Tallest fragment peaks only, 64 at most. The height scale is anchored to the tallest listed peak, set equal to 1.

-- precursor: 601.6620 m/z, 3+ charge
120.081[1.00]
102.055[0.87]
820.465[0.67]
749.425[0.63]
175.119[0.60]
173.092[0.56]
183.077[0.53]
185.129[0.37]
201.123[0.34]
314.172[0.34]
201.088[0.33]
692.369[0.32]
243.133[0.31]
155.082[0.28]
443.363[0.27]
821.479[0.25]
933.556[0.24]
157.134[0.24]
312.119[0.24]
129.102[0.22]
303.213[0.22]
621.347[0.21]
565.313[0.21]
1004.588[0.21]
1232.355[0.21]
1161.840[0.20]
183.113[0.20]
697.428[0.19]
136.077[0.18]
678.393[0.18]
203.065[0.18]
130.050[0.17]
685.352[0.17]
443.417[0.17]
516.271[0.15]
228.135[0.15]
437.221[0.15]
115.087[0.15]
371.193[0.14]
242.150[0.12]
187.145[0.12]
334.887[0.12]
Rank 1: EAEVGALEALAAIFDRK, probability 99%
Calculated monoisotopic mass: 1801.9574 Da | Error: +3.7 ppm | Bonds covered: 8 of 16 | Protein: Lipoprotein LPP20-like domain-containing protein (FUT82_13785, A0A0B7GUR4) | Residues: 58-74 | Order not shown by the fragments: E1-A2, E3-E8, F14-D15, R16-K17
Fragment assignments:
303.213: y2
565.313: y4
678.393: y5
749.425: y6
820.465: y7
933.556: y8
1004.588: y9
201.088: b2
129.102: y1-H2O
183.077: b2-H2O
312.119: b3-H2O
102.055: a1
173.092: a2
157.134: int AL-CO
185.129: int AL
228.135: int VGA
242.150: int GAL
243.133: int LE
314.172: int ALE
371.193: int GALE
120.081: Imm-F

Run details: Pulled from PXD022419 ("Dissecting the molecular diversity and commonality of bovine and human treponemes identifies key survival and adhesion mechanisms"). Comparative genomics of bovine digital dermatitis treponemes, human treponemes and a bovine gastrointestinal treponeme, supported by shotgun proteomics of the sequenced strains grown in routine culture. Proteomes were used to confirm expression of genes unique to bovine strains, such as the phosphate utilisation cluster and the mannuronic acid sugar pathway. The sample: material: cell pellet. The protease here was trypsin. The measurements were made on Q Exactive.